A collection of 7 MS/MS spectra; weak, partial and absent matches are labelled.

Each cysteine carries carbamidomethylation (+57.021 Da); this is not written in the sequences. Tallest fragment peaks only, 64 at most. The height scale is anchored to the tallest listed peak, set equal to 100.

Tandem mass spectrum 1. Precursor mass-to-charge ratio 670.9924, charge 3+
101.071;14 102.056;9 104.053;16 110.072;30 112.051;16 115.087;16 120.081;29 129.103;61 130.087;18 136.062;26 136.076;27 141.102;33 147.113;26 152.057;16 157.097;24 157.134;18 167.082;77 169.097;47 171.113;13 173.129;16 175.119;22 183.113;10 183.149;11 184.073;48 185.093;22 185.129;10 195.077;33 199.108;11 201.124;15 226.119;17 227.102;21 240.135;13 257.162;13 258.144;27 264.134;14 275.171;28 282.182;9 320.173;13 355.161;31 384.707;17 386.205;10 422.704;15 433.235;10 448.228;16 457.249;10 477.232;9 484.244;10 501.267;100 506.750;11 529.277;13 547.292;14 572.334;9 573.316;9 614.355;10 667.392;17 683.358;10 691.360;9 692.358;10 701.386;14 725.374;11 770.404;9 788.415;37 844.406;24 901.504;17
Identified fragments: 101.071 is immonium Q; 102.056 is immonium E; 104.053 is immonium M; 129.103 is y1-H2O; 130.087 is y1-NH3; 136.076 is immonium Y; 141.102 is internal-AP-CO; 147.113 is y1; 157.097 is a2; 157.134 is internal-AL-CO; 167.082 is b2-H2O; 169.097 is internal-AP; 173.129 is internal-LS-CO; 183.113 is internal-LS-H2O; 185.093 is b2; 185.129 is internal-AL; 199.108 is internal-PE-CO; 201.124 is internal-LS; 227.102 is internal-PE; 257.162 is y2-H2O; 258.144 is y2-NH3; 275.171 is y2; 282.182 is internal-PAL; 355.161 is internal-PEQ; 386.205 is y3-H2O; 422.704 is b8-H3PO4(2+); 484.244 is y4-NH3; 501.267 is y4; 506.750 is b10-H3PO4(2+); 529.277 is b5-H2O; 547.292 is b5; 614.355 is y5; 701.386 is y6; 770.404 is y7-H2O; 788.415 is y7; 844.406 is b8-H3PO4; 901.504 is y8
Assignment: SPYKAPS(ph)MPALSSLPEQK
Probability correct: 95%
Could also be: S(ph)PYKAPSMPALSSLPEQK 5%
The doubt is over which residue is modified.
Modifications: phosphorylation on S7; Backbone bonds with an ion: 9 of 17

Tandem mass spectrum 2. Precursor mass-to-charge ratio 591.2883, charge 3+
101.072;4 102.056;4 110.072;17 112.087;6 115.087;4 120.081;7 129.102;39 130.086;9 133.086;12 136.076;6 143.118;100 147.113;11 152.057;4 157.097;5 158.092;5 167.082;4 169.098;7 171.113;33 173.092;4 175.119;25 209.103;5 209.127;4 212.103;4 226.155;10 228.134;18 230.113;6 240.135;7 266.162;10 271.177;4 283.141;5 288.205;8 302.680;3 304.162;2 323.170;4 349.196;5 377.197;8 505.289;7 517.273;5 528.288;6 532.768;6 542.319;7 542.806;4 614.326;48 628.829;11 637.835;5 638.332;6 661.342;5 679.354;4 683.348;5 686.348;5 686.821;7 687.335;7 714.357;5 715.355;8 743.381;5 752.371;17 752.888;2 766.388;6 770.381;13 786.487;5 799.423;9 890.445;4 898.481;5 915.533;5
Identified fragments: 110.072 is immonium H; 112.087 is immonium R-NH3; 129.102 is internal-VG-CO; 143.118 is a2; 157.097 is internal-VG; 158.092 is y1-NH3; 169.098 is internal-PA; 171.113 is b2; 173.092 is internal-AT; 175.119 is y1; 209.103 is internal-AH; 212.103 is internal-GAT-H2O; 228.134 is b3; 230.113 is internal-GAT; 240.135 is internal-PAA; 266.162 is internal-HK; 377.197 is internal-PAAH; 505.289 is internal-PAAHK; 517.273 is y5; 614.326 is y6; 637.835 is y13-H3PO4(2+); 638.332 is y13-H3PO4(2+)+i; 683.348 is y7-H3PO4; 686.821 is y13(2+); 770.381 is y8-H3PO4; 898.481 is y9-H3PO4
Assignment: AVGATPAAHKSS(ph)PPSASR
Probability correct: 90%
Could also be: AVGATPAAHKS(ph)SPPSASR 5%
The doubt is over which residue is modified.
Modifications: phosphorylation on S12; Backbone bonds with an ion: 6 of 17

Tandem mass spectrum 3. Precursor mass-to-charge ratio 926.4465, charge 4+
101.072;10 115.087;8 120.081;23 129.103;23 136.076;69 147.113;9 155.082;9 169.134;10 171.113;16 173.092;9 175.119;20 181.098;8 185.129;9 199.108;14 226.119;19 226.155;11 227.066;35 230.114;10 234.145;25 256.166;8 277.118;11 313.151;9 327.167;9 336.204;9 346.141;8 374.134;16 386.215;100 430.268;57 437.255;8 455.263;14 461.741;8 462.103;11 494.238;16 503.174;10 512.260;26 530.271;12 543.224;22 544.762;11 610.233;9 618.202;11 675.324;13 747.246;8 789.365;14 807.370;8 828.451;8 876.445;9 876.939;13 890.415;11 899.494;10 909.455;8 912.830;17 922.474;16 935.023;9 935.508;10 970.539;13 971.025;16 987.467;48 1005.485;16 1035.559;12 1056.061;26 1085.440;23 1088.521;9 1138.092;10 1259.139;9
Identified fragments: -
Assignment: no reliable match

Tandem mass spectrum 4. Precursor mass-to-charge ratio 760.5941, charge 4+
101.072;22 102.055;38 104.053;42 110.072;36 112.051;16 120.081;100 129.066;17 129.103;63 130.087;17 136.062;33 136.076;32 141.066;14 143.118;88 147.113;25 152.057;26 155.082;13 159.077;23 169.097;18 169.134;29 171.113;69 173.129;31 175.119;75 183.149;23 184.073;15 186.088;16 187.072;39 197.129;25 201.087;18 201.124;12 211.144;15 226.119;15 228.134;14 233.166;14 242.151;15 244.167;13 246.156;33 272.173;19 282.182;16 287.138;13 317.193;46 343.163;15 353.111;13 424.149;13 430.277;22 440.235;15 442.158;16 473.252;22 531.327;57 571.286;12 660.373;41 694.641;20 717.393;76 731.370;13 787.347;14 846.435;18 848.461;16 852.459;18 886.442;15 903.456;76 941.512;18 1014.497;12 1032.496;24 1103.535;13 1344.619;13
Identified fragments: 101.072 is internal-AG-CO; 102.055 is immonium E; 104.053 is immonium M; 129.066 is internal-AG; 141.066 is internal-AS-H2O; 143.118 is a2; 159.077 is internal-AS; 169.097 is internal-PA; 171.113 is b2; 175.119 is y1; 186.088 is internal-AGG; 187.072 is internal-DA; 201.087 is internal-AE; 228.134 is internal-GGL; 242.151 is b3; 246.156 is y2; 282.182 is internal-PAL; 287.138 is internal-AGAS; 317.193 is y3; 343.163 is internal-GGLD; 430.277 is y4; 531.327 is y5; 571.286 is b7; 660.373 is y6; 717.393 is y7; 846.435 is y8; 852.459 is b10; 903.456 is y9; 1014.497 is y10-H2O; 1032.496 is y10; 1103.535 is y11; 1344.619 is y14-H3PO4
Assignment: GLAGASNPALMAGGLDAEGS(ph)DAEGEGETLAAR with an M+1 precursor
Probability correct: 95%
Modifications: phosphorylation on S20; Backbone bonds with an ion: 15 of 31

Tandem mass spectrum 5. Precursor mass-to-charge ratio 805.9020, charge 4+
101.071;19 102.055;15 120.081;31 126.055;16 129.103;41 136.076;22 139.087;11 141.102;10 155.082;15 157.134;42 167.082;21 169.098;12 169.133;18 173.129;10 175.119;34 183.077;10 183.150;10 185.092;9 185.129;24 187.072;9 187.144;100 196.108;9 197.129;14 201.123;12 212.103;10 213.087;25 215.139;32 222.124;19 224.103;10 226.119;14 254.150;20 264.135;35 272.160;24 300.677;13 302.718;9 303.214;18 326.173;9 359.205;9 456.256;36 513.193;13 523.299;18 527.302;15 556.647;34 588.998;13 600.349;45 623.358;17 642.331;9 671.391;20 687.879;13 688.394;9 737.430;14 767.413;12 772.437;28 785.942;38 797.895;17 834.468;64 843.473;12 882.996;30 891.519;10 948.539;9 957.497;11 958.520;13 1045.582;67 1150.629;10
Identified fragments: -
Assignment: unassigned

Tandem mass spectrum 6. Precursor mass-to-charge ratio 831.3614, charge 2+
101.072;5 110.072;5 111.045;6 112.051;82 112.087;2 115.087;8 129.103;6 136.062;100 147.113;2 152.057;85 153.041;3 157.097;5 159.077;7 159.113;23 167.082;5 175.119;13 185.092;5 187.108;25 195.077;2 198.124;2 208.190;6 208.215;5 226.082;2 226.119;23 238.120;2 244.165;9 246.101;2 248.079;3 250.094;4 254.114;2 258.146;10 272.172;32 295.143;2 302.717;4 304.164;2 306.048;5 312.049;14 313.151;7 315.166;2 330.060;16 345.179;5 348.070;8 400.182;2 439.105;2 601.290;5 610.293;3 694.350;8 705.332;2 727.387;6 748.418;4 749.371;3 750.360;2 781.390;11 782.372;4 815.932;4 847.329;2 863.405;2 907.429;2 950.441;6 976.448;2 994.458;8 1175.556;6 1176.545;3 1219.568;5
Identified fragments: 101.072 is immonium Q; 112.087 is immonium R-NH3; 159.113 is a2; 175.119 is y1; 187.108 is b2; 258.146 is b3; 272.172 is y2; 295.143 is internal-SPQ-H2O; 313.151 is internal-SPQ; 345.179 is b4; 400.182 is internal-SPQS; 610.293 is y12-H3PO4(2+); 782.372 is prec-H3PO4(2+); 847.329 is y7; 907.429 is y9-H3PO4; 994.458 is y10-H3PO4; 1219.568 is y12-H3PO4
Assignment: SVASPQSSASGYTS(ph)PR
Probability correct: 75%
Could also be: SVASPQSSAS(ph)GYTSPR 15%; SVASPQSSASGYT(ph)SPR 5%
The doubt is over which residue is modified.

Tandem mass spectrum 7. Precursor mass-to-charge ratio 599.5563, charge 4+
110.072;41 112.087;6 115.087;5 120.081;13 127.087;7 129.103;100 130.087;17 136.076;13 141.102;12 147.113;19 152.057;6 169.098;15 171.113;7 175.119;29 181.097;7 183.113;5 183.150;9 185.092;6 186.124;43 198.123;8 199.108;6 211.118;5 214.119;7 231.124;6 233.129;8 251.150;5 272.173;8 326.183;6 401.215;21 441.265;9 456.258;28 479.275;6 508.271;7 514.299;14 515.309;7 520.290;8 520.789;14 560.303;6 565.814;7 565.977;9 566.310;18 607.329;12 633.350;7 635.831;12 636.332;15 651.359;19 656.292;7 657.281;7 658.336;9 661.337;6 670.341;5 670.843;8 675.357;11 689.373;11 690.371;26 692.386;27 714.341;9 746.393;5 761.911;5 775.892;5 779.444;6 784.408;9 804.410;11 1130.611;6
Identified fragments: -
Assignment: unidentified

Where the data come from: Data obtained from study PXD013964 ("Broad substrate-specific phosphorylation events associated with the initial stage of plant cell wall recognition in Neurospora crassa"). The sample material stems from Neurospora crassa. The study asks how Neurospora crassa changes protein phosphorylation in the first minutes after sensing plant cell wall-related sugars. Sucrose-grown wild-type mycelium was starved briefly, then shifted for 2 min to D-galacturonic acid plus L-rhamnose, D-glucose, D-xylose, cellobiose or glucomannodextrins, or kept for 1 h without carbon, with 4 biological replicates. Global proteome and IMAC-enriched phosphoproteome were measured label-free. Instrument: Q Exactive.